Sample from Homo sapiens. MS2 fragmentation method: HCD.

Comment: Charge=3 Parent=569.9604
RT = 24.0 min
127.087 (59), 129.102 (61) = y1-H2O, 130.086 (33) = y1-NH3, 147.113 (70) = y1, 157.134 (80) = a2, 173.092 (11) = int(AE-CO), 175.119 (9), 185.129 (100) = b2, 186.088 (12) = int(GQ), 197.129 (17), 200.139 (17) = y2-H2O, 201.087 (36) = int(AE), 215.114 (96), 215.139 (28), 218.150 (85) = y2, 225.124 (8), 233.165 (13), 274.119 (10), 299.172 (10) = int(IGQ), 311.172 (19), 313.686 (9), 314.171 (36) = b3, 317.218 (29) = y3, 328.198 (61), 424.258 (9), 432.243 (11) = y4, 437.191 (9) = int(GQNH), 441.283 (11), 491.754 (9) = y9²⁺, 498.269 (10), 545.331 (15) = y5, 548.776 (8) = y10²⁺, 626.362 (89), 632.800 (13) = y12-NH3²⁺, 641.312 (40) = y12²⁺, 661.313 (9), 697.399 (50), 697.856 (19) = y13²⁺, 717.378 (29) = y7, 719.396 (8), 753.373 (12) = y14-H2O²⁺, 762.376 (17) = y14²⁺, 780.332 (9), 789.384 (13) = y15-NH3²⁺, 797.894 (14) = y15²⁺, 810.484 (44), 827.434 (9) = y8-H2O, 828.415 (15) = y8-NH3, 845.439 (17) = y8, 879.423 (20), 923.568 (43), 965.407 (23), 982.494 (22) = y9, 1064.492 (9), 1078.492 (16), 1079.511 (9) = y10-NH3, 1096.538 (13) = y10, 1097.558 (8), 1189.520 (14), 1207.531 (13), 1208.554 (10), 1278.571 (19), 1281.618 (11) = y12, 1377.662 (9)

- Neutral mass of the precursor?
  By the relation M = (m/z − 1.00728) × 3, M is 1706.859 Da.

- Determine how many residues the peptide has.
  Length: 16 residues.

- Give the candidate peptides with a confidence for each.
    IAEIGQNHQGDLDVAK [secure, 99%]